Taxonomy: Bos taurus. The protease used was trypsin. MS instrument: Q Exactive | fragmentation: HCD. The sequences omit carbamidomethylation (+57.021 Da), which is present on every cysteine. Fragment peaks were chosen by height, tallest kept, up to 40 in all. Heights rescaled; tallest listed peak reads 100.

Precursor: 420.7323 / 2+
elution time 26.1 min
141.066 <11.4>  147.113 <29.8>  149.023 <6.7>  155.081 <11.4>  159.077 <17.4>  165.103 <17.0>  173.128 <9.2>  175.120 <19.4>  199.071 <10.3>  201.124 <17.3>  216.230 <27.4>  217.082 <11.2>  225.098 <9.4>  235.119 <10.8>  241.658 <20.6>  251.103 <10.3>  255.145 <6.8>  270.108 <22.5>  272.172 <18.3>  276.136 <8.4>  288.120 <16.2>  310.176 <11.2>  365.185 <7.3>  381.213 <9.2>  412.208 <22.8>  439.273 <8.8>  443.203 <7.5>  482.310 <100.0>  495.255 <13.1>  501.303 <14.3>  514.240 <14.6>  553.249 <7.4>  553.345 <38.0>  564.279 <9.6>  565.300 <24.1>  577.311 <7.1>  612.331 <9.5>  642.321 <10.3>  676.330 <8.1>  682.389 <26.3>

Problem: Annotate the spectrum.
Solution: 175.120 y1+ +R, 272.172 y2+ +P, 482.310 y4+ +PL, 241.658 y4++, 553.345 y5+ +A, 682.389 y6+ +E, 159.077 b2+ +AS, 288.120 b3+ +E, 255.145 y2-NH3+, 141.066 b2-H2O+, 270.108 b3-H2O+, 199.071 internal SE-H2O, 217.082 internal SE

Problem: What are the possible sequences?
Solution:
1. ASEAPLPR [0.99]

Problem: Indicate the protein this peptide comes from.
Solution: GDP-fucose protein O-fucosyltransferase (FUT11, A0AAA9S1Q8), residues 129 to 136.

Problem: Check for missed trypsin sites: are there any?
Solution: Missed sites: 0.

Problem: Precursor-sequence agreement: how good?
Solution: m/z (calc) = 420.7323; error = -0.1 ppm.